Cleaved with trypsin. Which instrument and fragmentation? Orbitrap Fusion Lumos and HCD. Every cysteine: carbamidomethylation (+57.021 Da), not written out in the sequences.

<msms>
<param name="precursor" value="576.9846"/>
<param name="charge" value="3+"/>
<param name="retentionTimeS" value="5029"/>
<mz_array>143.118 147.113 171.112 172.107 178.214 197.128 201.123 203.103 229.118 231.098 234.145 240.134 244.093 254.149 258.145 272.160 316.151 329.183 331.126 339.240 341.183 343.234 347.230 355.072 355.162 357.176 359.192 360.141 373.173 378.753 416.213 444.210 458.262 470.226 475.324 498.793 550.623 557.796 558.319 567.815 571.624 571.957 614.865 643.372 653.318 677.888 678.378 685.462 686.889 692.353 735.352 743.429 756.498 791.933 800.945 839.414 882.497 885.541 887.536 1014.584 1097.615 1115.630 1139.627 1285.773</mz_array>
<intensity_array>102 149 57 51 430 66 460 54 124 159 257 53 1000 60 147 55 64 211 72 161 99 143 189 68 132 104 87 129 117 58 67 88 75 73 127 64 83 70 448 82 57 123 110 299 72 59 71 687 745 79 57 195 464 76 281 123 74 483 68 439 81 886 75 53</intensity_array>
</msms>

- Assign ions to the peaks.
  147.113 is y1 +K | 234.145 is y2 +S | 347.230 is y3 +L | 475.324 is y4 +K | 685.462 is y6 +PL | 343.234 is y6++ | 756.498 is y7 +A | 378.753 is y7++ | 885.541 is y8 +E | 1014.584 is y9 +E | 1115.630 is y10 +T | 558.319 is y10++ | 614.865 is y11++ +I | 643.372 is y12++ +G | 686.889 is y13++ +S | 743.429 is y14++ +L | 800.945 is y15++ +D | 244.093 is b3 +GAD | 357.176 is b4 +L | 444.210 is b5 +S | 498.793 is y9-H2O++ | 1097.615 is y10-H2O | 677.888 is y13-H2O++ | 678.378 is y13-NH3++ | 329.183 is a4 | 416.213 is a5 | 143.118 is internal-GI-CO | 171.112 is internal-GI | 201.123 is internal-LS | 203.103 is internal-TE-CO | 229.118 is internal-DL | 231.098 is internal-TE | 240.134 is internal-LSG-H2O | 254.149 is internal-GIT-H2O | 258.145 is internal-LSG | 272.160 is internal-GIT | 316.151 is internal-DLS | 339.240 is internal-PLK | 359.192 is internal-SGIT | 360.141 is internal-TEE | 373.173 is internal-DLSG

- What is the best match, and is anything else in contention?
  #1 GADLSGITEEAPLKLSK 99%

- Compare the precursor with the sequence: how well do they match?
  The calculated value is m/z 576.9841, and the resulting error is +0.8 ppm.

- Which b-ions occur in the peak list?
  b3, b4 and b5.

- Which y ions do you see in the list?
  y1, y2, y3, y4, y6, y7, y8, y9, y10, y11, y12, y13, y14 and y15.

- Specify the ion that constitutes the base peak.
  m/z 244.093 is labelled b3, which refers to the first 3 residues (GAD), charge 1+.